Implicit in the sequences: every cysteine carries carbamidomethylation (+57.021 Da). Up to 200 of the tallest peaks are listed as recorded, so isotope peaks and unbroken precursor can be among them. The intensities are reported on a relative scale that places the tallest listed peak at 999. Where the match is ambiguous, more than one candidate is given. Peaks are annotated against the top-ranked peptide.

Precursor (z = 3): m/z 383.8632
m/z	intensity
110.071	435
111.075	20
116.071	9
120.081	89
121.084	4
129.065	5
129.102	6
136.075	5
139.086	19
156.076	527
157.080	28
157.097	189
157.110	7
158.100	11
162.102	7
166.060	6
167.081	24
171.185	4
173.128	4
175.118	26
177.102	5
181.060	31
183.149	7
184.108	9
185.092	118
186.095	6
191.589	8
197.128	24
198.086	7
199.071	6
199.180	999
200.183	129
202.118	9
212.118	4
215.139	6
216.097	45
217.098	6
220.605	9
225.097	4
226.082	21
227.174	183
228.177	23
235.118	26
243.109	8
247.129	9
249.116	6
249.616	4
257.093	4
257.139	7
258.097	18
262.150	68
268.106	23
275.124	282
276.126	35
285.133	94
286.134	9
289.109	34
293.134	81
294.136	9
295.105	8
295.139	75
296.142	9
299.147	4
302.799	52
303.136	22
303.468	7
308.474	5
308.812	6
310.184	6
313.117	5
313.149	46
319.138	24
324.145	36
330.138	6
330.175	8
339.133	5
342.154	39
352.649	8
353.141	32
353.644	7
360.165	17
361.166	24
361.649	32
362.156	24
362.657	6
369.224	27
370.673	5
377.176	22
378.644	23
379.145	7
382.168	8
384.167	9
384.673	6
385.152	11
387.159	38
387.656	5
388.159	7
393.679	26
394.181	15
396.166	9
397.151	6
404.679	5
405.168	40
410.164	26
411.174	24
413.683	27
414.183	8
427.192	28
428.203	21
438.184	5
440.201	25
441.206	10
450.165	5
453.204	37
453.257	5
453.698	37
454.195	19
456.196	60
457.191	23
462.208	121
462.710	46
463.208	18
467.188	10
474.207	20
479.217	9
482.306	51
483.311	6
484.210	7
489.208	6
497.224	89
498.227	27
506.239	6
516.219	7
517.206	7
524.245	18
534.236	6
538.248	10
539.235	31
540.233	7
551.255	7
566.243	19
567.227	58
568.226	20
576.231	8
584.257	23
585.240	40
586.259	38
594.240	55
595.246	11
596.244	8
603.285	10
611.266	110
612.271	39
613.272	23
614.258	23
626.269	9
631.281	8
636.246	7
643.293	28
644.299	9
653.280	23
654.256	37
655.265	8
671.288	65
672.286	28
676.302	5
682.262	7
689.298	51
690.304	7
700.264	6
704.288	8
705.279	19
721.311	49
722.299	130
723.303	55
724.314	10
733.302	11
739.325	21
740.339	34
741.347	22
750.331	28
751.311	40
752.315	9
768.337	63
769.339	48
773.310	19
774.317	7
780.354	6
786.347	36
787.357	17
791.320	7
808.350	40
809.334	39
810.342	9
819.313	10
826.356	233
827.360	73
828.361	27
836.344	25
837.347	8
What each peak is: 199.180 (a2) | 156.076 (y1) | 110.071 (imm(H)) | 275.124 (y2-18) | 826.356 (y7) | 157.097 (int(PS-28)) | 227.174 (b2) | 722.299 (y6-17) | 200.183 (a2 13C) | 462.208 (y8^2) | 185.092 (int(PS)) | 611.266 (y5) | 285.133 (int(FH)) | 120.081 (imm(F)) | 497.224 (y4) | 293.134 (y2) | 295.139 (int(PSQ-18)) | 827.360 (y7 13C) | 456.196 (int(NGFH)) | 594.240 (y5-17) | 723.303 (y6-17 13C) | 462.710 (y8^2 13C) | 313.149 (int(PSQ)) | 216.097 (int(SQ)) | 405.168 (y7-17^2) | 808.350 (y7-18) | 612.271 (y5 13C) | 342.154 (int(GFH)) | 809.334 (y7-17) | 387.159 (int(SQNG)) | 453.698 (y8-17^2) | 453.204 (y8-18^2) | 276.126 (y2-18 13C) | 361.649 (y6-17^2) | 427.192 (int(PSQN)) | 157.080 (y1 13C) | 828.361 (y7 13C2) | 498.227 (y4 13C) | 413.683 (y7^2) | 440.201 (y3) | 167.081 (int(PS-18)) | 319.138 (int(NGF)) | 613.272 (y5 13C2) | 228.177 (b2 13C) | 739.325 (y6) | 111.075 (imm(H) 13C) | 463.208 (y8^2 13C2) | 158.100 (int(PS-28) 13C) | 595.246 (y5-17 13C) | 441.206 (y3 13C) | 286.134 (int(FH) 13C) | 296.142 (int(PSQ-18) 13C) | 479.217 (y4-18) | 294.136 (y2 13C) | 220.605 (y3^2) | 810.342 (y7-17 13C) | 631.281 (int(PSQNGF)) | 596.244 (y5-17 13C2) | 243.109 (int(QN)) | 414.183 (y7^2 13C) | 388.159 (int(SQNG) 13C) | 198.086 (int(SQ-18)) | 257.139 (int(FH-28)) | 484.210 (int(PSQNG)) | 330.138 (int(SQN)) | 217.098 (int(SQ) 13C) | 249.116 (y4^2) | 186.095 (int(PS) 13C) | 404.679 (y7-18^2) | 308.474 (y8^3) | 249.616 (y4^2 13C) | 121.084 (imm(F) 13C)
Plausible peptides:
- LLPSQNGFHH	high
Modified residues: none
Formula: C52H76N16O14
Bond coverage: 8 of 9
Source protein: Natural killer cell receptor 2B4 (CD244, Q9BZW8)
Protein positions: 56-65
Observed mass: 1148.568 Da
Order not shown by the fragments: none

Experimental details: The analysed material came from Homo sapiens. Which fragmentation method? HCD.